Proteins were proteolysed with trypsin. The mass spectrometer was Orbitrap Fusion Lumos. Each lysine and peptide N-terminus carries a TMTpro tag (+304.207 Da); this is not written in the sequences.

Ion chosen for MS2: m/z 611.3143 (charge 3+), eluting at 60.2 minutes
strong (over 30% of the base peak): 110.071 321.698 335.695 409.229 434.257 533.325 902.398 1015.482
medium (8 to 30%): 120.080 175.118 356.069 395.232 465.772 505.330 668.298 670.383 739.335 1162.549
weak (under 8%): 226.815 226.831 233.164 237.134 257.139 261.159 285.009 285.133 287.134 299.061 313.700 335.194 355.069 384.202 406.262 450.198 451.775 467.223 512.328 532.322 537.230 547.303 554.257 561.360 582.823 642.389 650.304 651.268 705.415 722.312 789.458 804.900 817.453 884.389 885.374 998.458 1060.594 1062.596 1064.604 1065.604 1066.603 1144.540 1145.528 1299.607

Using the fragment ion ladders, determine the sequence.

The precursor has m/z 611.3143 and charge 3+, which gives a neutral mass of 1830.921 Da.

The y-ion series, read from the C-terminus, with a start of 19.018 (water plus a proton):
y1 175.118: +156.100 = R
y3 467.223: +292.105 = a gap that fits E + Y (order open)
y4 554.257: +87.034 = S
y5 668.298: +114.041 = N
y6 739.335: +71.037 = A
y7 902.398: +163.063 = Y
y8 1015.482: +113.084 = L/I
y9 1162.549: +147.067 = F
y10 1299.607: +137.058 = H
Interval from the last y ion to the full peptide (MH+): 532.32 = a gap that fits D + L/I, or E + V, after taking off the terminal +304.21 (order open)

b ladder, read from the N-terminal end, beginning with a proton (1.007):
b1 434.257: +433.250 = E with the terminal +304.21
b2 533.325: +99.068 = V
b3 670.383: +137.058 = H
b4 817.453: +147.070 = F

That gives EVHFLYANS<gap 292.105>R; these steps do not settle the rest. Any L could be I.

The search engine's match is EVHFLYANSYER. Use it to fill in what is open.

292.105 = YE (calculated 292.106)
Peptide mass: 1830.923 Da (calculated).

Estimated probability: 0.99
Ion assignments:
Imm-H 110.071
Imm-F 120.080
y1 175.118
internal-FL-CO 233.164
internal-VH 237.134
internal-HF-CO 257.139
internal-FL 261.159
internal-HF 285.133
y2-NH3 287.134
b3(2+) 335.695
internal-VHF 384.202
a1 406.262
b4(2+) 409.229
b1 434.257
y3-NH3 450.198
b5(2+) 465.772
y3 467.223
a2 505.330
b2 533.325
y4-NH3 537.230
b6(2+) 547.303
y4 554.257
b7(2+) 582.823
a3 642.389
y10(2+) 650.304
y5-NH3 651.268
y5 668.298
b3 670.383
y6-NH3 722.312
y6 739.335
a4 789.458
b4 817.453
y7-H2O 884.389
y7-NH3 885.374
y7 902.398
y8-NH3 998.458
y8 1015.482
y9-H2O 1144.540
y9-NH3 1145.528
y9 1162.549
y10 1299.607